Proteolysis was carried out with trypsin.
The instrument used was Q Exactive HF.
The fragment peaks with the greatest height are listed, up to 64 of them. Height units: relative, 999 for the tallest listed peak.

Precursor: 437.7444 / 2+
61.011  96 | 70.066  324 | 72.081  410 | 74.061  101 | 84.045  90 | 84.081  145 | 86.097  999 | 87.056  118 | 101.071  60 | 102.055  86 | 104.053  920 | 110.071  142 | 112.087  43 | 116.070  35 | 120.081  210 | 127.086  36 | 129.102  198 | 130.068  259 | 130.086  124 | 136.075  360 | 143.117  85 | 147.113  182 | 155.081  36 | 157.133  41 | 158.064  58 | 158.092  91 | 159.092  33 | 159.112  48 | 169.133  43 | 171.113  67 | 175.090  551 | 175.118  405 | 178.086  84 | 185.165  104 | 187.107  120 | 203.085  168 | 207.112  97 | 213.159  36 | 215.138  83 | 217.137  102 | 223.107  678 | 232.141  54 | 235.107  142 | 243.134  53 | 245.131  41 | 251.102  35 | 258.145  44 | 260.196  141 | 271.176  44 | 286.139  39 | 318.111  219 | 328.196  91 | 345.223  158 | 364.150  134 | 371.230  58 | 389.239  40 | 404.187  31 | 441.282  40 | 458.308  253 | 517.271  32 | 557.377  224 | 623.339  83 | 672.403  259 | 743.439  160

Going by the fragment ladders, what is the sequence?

The neutral mass of the precursor (m/z 437.7444, 2+) is 873.474 Da.

The y ladder begins at 19.018 (water plus a proton) and is read from the C-terminus:
y1 175.118: +156.100 = R
y3 345.223: +170.105 = a gap that fits A + V, or G + L/I (order open)
y4 458.308: +113.085 = L/I
y5 557.377: +99.069 = V
y6 672.403: +115.026 = D
y7 743.439: +71.036 = A
Gap from the last y ion to MH+: 131.04 = M

b series, read from the N-terminus, starting from a proton (1.007):
b2 203.085: +202.078 = a gap that fits A + M, or D + S, or T + T (order open)
b3 318.111: +115.026 = D

What the steps support is MADVL<170.105>R; they leave the rest open. L is written for L/I.

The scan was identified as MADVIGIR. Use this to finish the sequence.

170.105 Da is GI, whose residues add up to 170.106.
Calculated mass 873.474 Da; observed 873.474 Da.

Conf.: high
Matched peaks:
175.12  y1
345.22  y3
458.31  y4
557.38  y5
672.40  y6
743.44  y7
203.09  b2
318.11  b3
158.09  y1-17
271.18  y2-17
328.20  y3-17
441.28  y4-17
175.09  a2
143.12  internal IG-28
171.11  internal IG
185.17  internal VI-28
213.16  internal VI
286.14  internal ADV
72.08  imm(V)
86.10  imm(L/I)
104.05  imm(M)
112.09  imm(R-17)